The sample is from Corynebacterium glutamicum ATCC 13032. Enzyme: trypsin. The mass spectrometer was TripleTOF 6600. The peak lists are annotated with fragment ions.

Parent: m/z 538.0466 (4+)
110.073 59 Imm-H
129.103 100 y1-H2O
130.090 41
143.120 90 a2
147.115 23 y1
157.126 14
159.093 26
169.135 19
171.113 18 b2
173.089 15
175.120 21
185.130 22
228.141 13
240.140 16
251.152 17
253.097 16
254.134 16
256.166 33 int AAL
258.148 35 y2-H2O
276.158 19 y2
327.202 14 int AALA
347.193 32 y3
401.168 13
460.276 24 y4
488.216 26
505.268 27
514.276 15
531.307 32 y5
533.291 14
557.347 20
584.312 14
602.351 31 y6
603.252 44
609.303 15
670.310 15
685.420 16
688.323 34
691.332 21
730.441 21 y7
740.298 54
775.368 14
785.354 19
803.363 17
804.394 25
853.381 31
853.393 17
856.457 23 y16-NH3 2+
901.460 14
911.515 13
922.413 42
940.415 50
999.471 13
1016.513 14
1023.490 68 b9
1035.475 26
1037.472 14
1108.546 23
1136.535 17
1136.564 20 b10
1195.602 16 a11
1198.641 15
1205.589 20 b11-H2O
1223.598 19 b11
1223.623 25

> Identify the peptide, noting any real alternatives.
1) GIIHDSREDLSPVKAALAEK: near certain

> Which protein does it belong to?
Malic enzyme (Cgl3007, Q8NLD5), residues 226 to 245.

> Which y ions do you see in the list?
y1, y2, y3, y4, y5, y6 and y7.

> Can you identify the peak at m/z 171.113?
The identity of the m/z 171.113 peak is b2: the first 2 residues (GI), charge 1+.

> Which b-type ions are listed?
b2, b9, b10 and b11.